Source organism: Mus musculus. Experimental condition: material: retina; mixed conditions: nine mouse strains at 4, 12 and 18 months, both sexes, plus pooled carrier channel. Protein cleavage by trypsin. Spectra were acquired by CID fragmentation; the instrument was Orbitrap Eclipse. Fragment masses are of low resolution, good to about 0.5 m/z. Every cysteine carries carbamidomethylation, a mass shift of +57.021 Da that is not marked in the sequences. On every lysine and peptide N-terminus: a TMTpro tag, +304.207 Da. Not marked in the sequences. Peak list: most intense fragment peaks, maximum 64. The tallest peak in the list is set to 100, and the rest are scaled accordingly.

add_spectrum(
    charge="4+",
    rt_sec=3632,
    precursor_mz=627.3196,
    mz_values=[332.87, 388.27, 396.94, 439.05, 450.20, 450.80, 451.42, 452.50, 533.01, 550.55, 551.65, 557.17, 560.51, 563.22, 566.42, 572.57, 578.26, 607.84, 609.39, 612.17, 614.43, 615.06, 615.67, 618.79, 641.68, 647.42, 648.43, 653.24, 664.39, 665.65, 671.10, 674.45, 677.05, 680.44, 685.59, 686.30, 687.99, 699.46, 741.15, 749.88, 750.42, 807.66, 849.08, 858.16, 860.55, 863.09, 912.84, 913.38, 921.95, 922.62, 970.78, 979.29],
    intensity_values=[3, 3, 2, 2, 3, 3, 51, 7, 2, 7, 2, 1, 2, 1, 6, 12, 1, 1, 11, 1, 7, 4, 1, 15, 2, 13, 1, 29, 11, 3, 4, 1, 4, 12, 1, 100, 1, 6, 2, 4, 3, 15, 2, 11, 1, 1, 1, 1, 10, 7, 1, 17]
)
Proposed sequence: EIYSHMTCATDTQNVK
Reliability: 0.99
Formula: C94[13C]14H174N24[15N]4O35S2
Theoretical neutral mass: 2505.2489 Da
Precursor mass error: +0.2 ppm
Share of listed intensity explained: 37%
Cleavages seen: 8 of 15
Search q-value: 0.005
Observed mass: 2505.249 Da
Order not shown by the fragments: E1-T7, C8-A9
Peak assignments:
451.42  y1
979.29  b14 2+
807.66  b11 2+
647.42  y3-NH3
858.16  b12 2+
921.95  b13 2+
550.55  y2
452.50  y1 iso1
699.46  b9 2+
671.10  y9 2+
749.88  b10 2+
332.87  y3 2+
396.94  y4 2+
849.08  b12-H2O 2+
551.65  y2 iso1
648.43  y3-NH3 iso1